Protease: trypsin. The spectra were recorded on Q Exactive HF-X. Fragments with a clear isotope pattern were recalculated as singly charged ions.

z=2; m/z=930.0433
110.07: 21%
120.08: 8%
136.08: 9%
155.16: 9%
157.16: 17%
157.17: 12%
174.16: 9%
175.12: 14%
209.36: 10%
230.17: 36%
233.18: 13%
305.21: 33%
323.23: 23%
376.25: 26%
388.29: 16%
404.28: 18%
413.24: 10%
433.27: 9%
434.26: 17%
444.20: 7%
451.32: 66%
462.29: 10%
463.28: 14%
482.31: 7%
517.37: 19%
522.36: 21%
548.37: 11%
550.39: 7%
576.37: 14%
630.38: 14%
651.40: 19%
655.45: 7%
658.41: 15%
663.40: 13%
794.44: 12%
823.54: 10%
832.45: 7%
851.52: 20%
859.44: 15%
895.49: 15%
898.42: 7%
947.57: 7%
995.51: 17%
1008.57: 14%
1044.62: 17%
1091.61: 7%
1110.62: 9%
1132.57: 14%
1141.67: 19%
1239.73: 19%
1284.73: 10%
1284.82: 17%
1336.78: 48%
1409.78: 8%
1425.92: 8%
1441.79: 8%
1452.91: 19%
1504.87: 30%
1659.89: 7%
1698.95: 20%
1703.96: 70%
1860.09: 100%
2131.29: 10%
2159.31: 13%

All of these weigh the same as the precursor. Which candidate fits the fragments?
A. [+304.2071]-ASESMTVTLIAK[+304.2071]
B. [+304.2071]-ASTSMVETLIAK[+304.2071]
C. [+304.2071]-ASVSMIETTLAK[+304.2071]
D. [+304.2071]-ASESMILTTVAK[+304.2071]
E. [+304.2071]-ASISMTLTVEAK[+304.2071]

Candidate E: [+304.2071]-ASISMTLTVEAK[+304.2071]. Number of matched b and y ions: 4 for A, 4 for B, 4 for C, 5 for D and 11 for E.

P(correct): 99%
Fragment annotation:
451.32  y(1)
305.21  tag ion
376.25  b(1)
522.36  y(2)
851.52  y(5)
651.40  y(3)
895.49  b(6)
1008.57  b(7)
463.28  b(2)
576.37  b(3)
663.40  b(4)
794.44  b(5)
548.37  a(3)
947.57  y(6)-NH3
1091.61  b(8)-H2O